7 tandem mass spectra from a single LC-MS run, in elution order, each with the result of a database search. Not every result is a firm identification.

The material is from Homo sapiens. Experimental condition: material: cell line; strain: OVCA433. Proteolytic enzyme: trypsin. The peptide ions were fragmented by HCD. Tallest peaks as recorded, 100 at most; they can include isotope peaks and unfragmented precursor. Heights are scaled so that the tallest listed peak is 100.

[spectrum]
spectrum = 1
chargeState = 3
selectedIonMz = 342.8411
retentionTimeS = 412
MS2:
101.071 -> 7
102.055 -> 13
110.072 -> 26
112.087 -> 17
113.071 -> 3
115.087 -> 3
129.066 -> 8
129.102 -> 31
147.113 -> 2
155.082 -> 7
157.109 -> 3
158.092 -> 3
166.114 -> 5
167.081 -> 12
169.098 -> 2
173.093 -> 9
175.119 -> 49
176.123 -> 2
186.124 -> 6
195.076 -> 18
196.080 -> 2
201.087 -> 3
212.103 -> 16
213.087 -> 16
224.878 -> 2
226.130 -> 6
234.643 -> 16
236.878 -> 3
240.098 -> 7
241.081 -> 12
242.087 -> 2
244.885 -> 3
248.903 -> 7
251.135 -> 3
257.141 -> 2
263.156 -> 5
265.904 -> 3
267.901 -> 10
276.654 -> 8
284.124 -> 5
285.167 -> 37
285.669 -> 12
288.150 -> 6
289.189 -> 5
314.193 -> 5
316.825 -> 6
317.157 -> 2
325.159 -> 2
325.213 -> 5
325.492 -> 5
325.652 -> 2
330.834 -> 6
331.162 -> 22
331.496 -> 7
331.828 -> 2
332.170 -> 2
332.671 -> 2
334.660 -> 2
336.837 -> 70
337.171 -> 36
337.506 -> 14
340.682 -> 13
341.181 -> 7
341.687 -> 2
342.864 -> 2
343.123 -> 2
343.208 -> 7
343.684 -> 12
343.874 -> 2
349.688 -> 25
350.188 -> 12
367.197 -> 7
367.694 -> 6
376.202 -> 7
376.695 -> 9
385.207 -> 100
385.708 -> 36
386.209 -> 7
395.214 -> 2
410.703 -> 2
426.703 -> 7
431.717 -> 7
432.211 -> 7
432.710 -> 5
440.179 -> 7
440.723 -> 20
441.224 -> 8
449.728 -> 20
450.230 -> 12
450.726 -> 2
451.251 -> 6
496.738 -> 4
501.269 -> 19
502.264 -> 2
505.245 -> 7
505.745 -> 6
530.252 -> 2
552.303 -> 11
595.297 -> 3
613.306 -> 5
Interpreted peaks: y1 = 175.12 | y2^2 = 166.11 | y3^2 = 234.64 | y4^2 = 285.17 | y5^2 = 349.69 | y6^2 = 385.21 | y6^3 = 257.14 | y7^2 = 449.73 | b7^2 = 426.70 | y1-H2O = 157.11 | y1-NH3 = 158.09 | y2-NH3 = 314.19 | y3-NH3 = 451.25 | y3-NH3^2 = 226.13 | y4-NH3 = 552.30 | y4-NH3^2 = 276.65 | y5-H2O^2 = 340.68 | y6-H2O^2 = 376.20 | y6-NH3^2 = 376.70 | y7-H2O^2 = 440.72 | b2-H2O = 240.10 | b2-NH3 = 241.08 | b4-H2O = 440.18 | a1 = 101.07 | p-H2O^3 = 336.84 | internal EA-CO = 173.09 | internal EA = 201.09 | internal THR = 395.21 | imm. E = 102.06 | imm. H = 110.07 | imm. R-NH3 = 112.09 | y1 isotope = 176.12 | b2-NH3 isotope = 242.09 | y4^2 isotope = 285.67 | p-H2O^3 isotope = 337.17 | p-H2O^3 2nd isotope = 337.51 | y5-H2O^2 isotope = 341.18 | y5^2 isotope = 350.19 | y6^2 isotope = 385.71 | y6^2 2nd isotope = 386.21 | y7-H2O^2 isotope = 441.22 | y7^2 isotope = 450.23
Candidate: QEAETHRR
Estimated confidence: very high, 99%
Other candidates: none close
Mass error: +1.2 ppm
Bond coverage: 7 of 7
Protein's organism: Homo sapiens

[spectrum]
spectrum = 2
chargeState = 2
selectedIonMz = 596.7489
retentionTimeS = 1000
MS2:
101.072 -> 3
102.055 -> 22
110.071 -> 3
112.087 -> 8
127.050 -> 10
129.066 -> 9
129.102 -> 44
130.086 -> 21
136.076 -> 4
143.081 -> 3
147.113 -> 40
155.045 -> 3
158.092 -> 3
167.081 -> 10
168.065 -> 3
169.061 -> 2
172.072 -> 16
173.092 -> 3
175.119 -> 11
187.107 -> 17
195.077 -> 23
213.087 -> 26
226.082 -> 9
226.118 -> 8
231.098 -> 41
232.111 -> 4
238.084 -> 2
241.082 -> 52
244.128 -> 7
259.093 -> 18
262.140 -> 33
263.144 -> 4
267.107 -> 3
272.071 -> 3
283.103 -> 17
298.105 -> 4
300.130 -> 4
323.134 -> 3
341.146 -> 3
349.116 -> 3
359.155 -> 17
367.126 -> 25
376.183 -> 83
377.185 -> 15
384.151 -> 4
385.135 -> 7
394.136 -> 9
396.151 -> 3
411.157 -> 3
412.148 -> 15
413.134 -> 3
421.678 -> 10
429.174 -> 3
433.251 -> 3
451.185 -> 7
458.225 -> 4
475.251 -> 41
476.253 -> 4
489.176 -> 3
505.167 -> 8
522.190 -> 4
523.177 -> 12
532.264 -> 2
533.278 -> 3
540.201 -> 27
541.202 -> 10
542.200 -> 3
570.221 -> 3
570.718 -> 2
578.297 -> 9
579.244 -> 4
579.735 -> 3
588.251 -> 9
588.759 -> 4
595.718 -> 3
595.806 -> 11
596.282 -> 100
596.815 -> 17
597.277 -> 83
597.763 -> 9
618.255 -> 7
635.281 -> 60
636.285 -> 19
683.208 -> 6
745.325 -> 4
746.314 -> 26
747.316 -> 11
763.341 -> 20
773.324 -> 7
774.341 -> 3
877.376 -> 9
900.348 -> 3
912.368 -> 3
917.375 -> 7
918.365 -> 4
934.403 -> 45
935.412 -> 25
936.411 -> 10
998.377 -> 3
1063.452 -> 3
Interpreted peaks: y1 = 147.11 | y2 = 262.14 | y3 = 376.18 | y4 = 475.25 | y5 = 635.28 | y6 = 763.34 | y7 = 877.38 | y8 = 934.40 | y9 = 1063.45 | b2 = 259.09 | y1-H2O = 129.10 | y1-NH3 = 130.09 | y2-H2O = 244.13 | y3-NH3 = 359.16 | y4-NH3 = 458.23 | y5-NH3 = 618.26 | y6-H2O = 745.33 | y6-NH3 = 746.31 | y8-NH3 = 917.38 | b2-H2O = 241.08 | b3-H2O = 298.11 | b4-H2O = 412.15 | b4-NH3 = 413.13 | b5-H2O = 540.20 | a1 = 102.06 | a2 = 231.10 | internal GN = 172.07 | internal GNQ = 300.13 | internal EGNQ = 429.17 | internal C[+57.0215]VND = 489.18 | imm. Q = 101.07 | y2 isotope = 263.14 | y3 isotope = 377.19 | y4 isotope = 476.25 | b5-H2O isotope = 541.20 | b5-H2O 2nd isotope = 542.20 | y5 isotope = 636.29 | y6-NH3 isotope = 747.32 | y8 isotope = 935.41 | y8 2nd isotope = 936.41
Candidate: EEGNQC[+57.0215]VNDK
Estimated confidence: very high, 99%
Other candidates: none close
Mass error: +0.5 ppm
Bond coverage: 9 of 9
Protein's organism: Homo sapiens

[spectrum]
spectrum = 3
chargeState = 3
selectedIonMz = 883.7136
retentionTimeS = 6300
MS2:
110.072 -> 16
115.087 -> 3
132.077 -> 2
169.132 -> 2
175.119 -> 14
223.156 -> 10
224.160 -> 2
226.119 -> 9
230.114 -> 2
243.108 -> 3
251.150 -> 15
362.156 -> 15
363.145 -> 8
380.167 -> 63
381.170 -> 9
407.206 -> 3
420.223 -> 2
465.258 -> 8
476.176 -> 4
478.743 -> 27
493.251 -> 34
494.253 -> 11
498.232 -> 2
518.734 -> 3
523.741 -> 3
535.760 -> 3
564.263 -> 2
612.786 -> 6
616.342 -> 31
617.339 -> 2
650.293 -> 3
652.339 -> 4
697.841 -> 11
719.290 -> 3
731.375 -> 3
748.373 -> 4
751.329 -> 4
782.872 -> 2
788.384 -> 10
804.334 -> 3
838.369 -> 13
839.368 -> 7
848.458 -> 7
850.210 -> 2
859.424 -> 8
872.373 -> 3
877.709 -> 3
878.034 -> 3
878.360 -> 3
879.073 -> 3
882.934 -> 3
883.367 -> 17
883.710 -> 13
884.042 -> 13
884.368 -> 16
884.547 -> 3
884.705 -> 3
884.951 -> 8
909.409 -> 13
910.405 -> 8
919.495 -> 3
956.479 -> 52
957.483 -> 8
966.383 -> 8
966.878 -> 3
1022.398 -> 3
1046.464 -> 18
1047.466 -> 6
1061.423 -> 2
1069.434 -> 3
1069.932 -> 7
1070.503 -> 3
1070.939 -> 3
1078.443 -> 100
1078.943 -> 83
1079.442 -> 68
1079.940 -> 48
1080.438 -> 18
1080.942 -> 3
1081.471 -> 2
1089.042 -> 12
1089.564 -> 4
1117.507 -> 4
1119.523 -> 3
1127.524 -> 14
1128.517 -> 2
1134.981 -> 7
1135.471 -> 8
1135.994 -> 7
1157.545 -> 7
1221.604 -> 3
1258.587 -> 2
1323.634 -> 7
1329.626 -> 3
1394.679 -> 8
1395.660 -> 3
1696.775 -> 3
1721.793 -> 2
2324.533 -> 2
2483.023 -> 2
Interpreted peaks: y1 = 175.12 | y6 = 650.29 | y7 = 751.33 | y8 = 838.37 | y9 = 909.41 | y10 = 1046.46 | y10^2 = 523.74 | y11 = 1117.51 | y15^2 = 804.33 | y19^2 = 1078.44 | y20^2 = 1134.98 | b2 = 243.11 | b3 = 380.17 | b4 = 493.25 | y19-H2O^2 = 1069.43 | b3-H2O = 362.16 | b3-NH3 = 363.15 | a4 = 465.26 | p-NH3^3 = 877.71 | internal HI-CO = 223.16 | internal PQ = 226.12 | internal HI = 251.15 | imm. H = 110.07 | internal HI-CO isotope = 224.16 | b3 isotope = 381.17 | b4 isotope = 494.25 | y8 isotope = 839.37 | y10 isotope = 1047.47 | y19-H2O^2 isotope = 1069.93 | y19^2 isotope = 1078.94 | y19^2 2nd isotope = 1079.44 | y19^2 3rd isotope = 1079.94
Candidate: NQHIPQYC[+57.0215]GSC[+57.0215]WAHASTSAMADR isolated at M+1
Estimated confidence: high, 90%
Other candidates: none close
Bond coverage: 11 of 22
Protein's organism: Homo sapiens

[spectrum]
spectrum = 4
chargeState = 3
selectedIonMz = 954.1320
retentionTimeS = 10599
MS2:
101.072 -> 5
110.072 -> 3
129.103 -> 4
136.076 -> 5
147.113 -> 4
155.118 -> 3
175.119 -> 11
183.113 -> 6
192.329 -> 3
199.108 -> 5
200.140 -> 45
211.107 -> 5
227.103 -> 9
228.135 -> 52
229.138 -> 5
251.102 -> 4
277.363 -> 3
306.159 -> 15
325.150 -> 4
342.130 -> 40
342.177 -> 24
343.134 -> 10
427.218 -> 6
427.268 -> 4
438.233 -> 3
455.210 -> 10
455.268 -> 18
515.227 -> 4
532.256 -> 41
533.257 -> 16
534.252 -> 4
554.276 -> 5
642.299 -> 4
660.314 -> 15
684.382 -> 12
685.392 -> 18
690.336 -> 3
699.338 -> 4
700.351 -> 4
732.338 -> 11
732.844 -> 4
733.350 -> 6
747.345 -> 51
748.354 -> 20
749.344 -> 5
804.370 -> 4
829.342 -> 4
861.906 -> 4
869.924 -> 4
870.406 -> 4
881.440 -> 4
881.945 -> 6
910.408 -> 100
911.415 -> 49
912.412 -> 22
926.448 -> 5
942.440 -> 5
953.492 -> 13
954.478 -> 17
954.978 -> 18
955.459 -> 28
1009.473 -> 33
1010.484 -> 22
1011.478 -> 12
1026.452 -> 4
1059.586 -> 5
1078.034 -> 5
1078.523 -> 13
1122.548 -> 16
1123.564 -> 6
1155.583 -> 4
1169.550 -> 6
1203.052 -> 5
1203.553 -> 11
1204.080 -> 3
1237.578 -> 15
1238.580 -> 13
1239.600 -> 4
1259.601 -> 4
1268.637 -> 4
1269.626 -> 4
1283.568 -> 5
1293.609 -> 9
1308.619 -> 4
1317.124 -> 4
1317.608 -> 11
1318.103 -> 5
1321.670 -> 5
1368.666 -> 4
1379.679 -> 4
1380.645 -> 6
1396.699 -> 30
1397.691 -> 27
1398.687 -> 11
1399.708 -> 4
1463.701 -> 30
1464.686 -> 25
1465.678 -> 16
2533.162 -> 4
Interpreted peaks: y1 = 175.12 | y2 = 306.16 | y4 = 532.26 | y5 = 660.31 | y6 = 747.35 | y7 = 910.41 | y8 = 1009.47 | y9 = 1122.55 | y10 = 1237.58 | y12 = 1463.70 | y12^2 = 732.34 | y20^2 = 1203.55 | y22^2 = 1317.12 | b2 = 228.14 | b3 = 342.18 | b4 = 455.27 | b10 = 1155.58 | b11 = 1269.63 | b12^2 = 699.34 | b16^2 = 926.45 | y4-NH3 = 515.23 | y5-H2O = 642.30 | y22-NH3^2 = 1308.62 | b2-NH3 = 211.11 | b3-NH3 = 325.15 | b4-NH3 = 438.23 | b12-H2O = 1379.68 | b12-NH3 = 1380.65 | b12-H2O^2 = 690.34 | a2 = 200.14 | a4 = 427.27 | internal PE-CO = 199.11 | internal PE = 227.10 | internal YS = 251.10 | internal PED = 342.13 | internal PEDL = 455.21 | imm. Q = 101.07 | imm. H = 110.07 | imm. Y = 136.08 | b2 isotope = 229.14 | internal PED isotope = 343.13 | y4 isotope = 533.26 | y12^2 isotope = 732.84 | y12^2 2nd isotope = 733.35 | y6 isotope = 748.35 | y7 isotope = 911.42 | y7 2nd isotope = 912.41 | y8 isotope = 1010.48 | y10 isotope = 1238.58
Candidate: NLNIIN[+0.9840]THAYNQPEDLVYSQPEMR
Estimated confidence: low, 55%
Other candidates: NLNIINTHAYNQPEDLVYSQPEMR isolated at M+1 - very low, 35%; another sequence or form - very low, 10%
Protein's organism: Homo sapiens

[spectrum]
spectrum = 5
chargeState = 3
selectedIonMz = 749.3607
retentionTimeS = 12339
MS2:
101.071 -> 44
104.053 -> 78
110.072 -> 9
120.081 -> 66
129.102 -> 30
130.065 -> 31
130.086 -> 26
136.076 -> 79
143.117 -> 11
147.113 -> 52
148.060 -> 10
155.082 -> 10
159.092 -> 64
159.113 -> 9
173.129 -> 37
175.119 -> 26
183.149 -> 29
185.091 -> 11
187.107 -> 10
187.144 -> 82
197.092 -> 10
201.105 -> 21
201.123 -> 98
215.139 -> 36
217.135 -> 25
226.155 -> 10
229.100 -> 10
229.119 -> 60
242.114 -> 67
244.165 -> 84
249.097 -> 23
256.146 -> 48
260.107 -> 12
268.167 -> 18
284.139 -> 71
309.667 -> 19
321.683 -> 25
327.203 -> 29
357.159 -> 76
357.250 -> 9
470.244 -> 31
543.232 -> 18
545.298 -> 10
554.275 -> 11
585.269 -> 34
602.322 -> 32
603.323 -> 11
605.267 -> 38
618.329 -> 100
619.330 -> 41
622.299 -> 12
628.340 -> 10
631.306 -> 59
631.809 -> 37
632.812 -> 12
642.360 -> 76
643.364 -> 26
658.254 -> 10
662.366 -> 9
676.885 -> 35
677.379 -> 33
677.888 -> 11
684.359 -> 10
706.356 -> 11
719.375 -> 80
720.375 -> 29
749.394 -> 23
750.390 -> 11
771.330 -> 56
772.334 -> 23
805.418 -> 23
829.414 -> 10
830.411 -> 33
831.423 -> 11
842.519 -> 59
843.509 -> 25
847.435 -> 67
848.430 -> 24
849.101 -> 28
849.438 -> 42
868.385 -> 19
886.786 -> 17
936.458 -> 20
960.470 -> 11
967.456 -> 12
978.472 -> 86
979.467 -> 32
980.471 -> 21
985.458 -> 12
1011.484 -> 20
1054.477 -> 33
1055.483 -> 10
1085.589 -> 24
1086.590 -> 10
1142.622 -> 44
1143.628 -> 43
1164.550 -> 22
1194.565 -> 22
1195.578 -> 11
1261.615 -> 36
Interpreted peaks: y1 = 147.11 | y5 = 618.33 | y5^2 = 309.67 | y6 = 719.38 | y7 = 847.44 | y8 = 978.47 | y9 = 1164.55 | y10 = 1261.62 | y10^2 = 631.31 | b2 = 215.14 | b9 = 985.46 | y1-H2O = 129.10 | y1-NH3 = 130.09 | y7-H2O = 829.41 | y7-NH3 = 830.41 | y8-H2O = 960.47 | y10-H2O^2 = 622.30 | b9-H2O = 967.46 | a2 = 187.14 | internal PMQ = 357.16 | internal LPMQ = 470.24 | internal PMQID = 585.27 | imm. Q = 101.07 | imm. M = 104.05 | imm. W = 159.09 | y5 isotope = 619.33 | y10^2 isotope = 631.81 | y6 isotope = 720.38 | y8 isotope = 979.47 | y8 2nd isotope = 980.47
Candidate: TLPMQIDGEPWMQTPC[+57.0215]TIK
Estimated confidence: very high, 99%
Other candidates: none close
Mass error: +1.0 ppm
Bond coverage: 8 of 18
Protein's organism: Homo sapiens

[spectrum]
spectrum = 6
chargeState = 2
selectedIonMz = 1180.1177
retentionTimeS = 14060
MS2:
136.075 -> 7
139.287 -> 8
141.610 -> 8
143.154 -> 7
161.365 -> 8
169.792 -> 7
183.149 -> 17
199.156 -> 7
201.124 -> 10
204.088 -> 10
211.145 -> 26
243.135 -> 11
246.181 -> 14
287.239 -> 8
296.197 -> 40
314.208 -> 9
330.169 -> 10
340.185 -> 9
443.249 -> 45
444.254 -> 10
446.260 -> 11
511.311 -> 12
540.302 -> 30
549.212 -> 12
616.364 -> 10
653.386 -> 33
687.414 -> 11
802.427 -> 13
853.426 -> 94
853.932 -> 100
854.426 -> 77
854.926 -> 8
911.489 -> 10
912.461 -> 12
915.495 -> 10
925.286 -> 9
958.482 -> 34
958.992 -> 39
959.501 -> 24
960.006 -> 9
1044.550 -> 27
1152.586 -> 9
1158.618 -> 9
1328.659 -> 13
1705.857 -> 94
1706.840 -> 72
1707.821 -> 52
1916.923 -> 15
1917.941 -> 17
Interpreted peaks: y2 = 246.18 | y4 = 446.26 | y6 = 616.36 | y7 = 687.41 | y8 = 802.43 | y10 = 1044.55 | y15 = 1705.86 | y15^2 = 853.43 | y17^2 = 958.48 | b2 = 201.12 | b3 = 314.21 | b4 = 443.25 | b5 = 540.30 | b6 = 653.39 | b3-H2O = 296.20 | internal PL-CO = 183.15 | internal PL = 211.15 | internal LE = 243.14 | internal LEP = 340.19 | internal PC[+57.0215]YQ = 549.21 | imm. Y = 136.08 | b4 isotope = 444.25 | y15^2 isotope = 853.93 | y15^2 2nd isotope = 854.43 | y15^2 3rd isotope = 854.93 | y17^2 isotope = 958.99 | y17^2 2nd isotope = 959.50 | y17^2 3rd isotope = 960.01
Candidate: LSLEPLPC[+57.0215]YQLELDAAVAEVK isolated at M+1
Estimated confidence: high, 90%
Other candidates: none close
Bond coverage: 11 of 20
Protein's organism: Homo sapiens

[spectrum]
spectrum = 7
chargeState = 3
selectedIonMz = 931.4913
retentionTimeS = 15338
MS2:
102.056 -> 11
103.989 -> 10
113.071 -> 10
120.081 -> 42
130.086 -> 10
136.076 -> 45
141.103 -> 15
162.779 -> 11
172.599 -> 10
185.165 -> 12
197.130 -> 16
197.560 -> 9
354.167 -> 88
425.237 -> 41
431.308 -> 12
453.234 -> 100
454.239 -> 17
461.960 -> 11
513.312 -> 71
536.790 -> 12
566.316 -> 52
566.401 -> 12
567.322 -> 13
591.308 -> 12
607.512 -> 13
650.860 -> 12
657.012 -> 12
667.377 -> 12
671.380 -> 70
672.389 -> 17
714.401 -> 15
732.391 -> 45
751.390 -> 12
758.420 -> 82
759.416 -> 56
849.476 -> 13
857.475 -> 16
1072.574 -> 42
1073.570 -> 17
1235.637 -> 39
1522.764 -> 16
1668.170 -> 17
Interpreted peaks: y4 = 513.31 | y6 = 671.38 | y7 = 758.42 | y8 = 857.48 | y10 = 1072.57 | y10^2 = 536.79 | y11 = 1235.64 | y14 = 1522.76 | b3 = 354.17 | b4 = 453.23 | b5 = 566.32 | b6 = 667.38 | b7-NH3 = 751.39 | b8-H2O = 849.48 | a2 = 197.13 | a4 = 425.24 | imm. E = 102.06 | imm. F = 120.08 | imm. Y = 136.08 | b4 isotope = 454.24 | b5 isotope = 567.32 | y6 isotope = 672.39 | y7 isotope = 759.42 | y10 isotope = 1073.57
Candidate: [-17.0265]-QIEVLTTVANAFSSLYSQVSGTPLQR
Estimated confidence: high, 90%
Other candidates: none close
Mass error: +4.6 ppm
Bond coverage: 11 of 25
Protein's organism: Homo sapiens